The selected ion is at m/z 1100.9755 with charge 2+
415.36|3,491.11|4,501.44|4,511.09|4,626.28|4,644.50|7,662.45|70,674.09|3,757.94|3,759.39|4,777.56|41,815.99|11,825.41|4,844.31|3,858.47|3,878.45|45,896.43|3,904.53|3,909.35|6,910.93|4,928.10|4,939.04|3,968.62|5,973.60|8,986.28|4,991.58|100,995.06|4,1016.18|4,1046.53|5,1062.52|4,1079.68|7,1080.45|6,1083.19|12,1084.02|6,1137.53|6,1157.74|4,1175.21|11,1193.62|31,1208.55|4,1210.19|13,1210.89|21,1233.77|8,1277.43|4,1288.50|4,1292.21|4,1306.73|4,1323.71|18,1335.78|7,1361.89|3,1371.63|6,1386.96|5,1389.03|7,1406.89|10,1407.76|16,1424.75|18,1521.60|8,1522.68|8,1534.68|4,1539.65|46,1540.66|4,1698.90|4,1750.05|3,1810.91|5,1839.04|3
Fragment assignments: 662.45 y6, 777.56 y7 +D, 878.45 y8 +T, 991.58 y9 +L, 1233.77 y11 +EI, 1016.18 y17^2, 968.62 b8, 1210.89 b10 +EI, 1323.71 b11 +L, 1424.75 b12 +T, 1539.65 b13 +D, 1839.04 b16 +PSD, 644.50 y6-H2O, 759.39 y7-H2O, 973.60 y9-H2O, 415.36 b4-H2O, 1079.68 b9-H2O, 1193.62 b10-NH3, 1306.73 b11-NH3, 1406.89 b12-H2O, 1407.76 b12-NH3, 1521.60 b13-H2O, 1522.68 b13-NH3, 1810.91 a16, 1540.66 b13 isotope
Matches:
- GLFDEEM[Dioxidation]NEILTDPSDDTK, very low
Observed mass: 2199.936 Da

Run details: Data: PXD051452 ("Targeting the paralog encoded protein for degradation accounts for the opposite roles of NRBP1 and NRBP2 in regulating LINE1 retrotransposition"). Origin (species): Homo sapiens. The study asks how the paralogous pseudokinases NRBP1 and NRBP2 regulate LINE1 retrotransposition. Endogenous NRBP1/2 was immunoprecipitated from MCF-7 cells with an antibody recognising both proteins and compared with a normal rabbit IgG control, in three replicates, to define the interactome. Digest: trypsin. Low-resolution MS/MS; allow 0.5 m/z on fragment masses.